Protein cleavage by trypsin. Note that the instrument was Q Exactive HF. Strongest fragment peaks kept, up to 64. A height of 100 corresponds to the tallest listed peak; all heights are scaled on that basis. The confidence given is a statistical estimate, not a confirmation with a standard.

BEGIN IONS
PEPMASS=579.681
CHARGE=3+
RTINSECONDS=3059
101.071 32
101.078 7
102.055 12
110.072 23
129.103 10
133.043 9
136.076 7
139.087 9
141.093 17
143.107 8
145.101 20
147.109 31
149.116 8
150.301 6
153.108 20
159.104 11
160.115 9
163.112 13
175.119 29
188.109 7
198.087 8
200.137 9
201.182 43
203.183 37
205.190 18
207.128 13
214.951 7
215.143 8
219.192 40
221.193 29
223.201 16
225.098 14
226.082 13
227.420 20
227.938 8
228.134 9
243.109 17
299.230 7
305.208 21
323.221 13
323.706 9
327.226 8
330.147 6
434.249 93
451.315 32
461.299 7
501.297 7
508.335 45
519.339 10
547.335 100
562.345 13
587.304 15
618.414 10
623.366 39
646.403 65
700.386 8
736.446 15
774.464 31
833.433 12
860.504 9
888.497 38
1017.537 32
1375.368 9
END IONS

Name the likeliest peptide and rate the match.
(itraq8)-ELVQNLLDGK(itraq8)
Est. probability: 99%

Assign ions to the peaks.
imm. Q	101.071
imm. E	102.055
whole tag	305.208
b1	434.249
y1	451.315
y2	508.335
a2	519.339
b2	547.335
a3	618.414
y3	623.366
b3	646.403
y4	736.446
b4	774.464
a5	860.504
b5	888.497

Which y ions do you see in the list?
y1, y2, y3 and y4.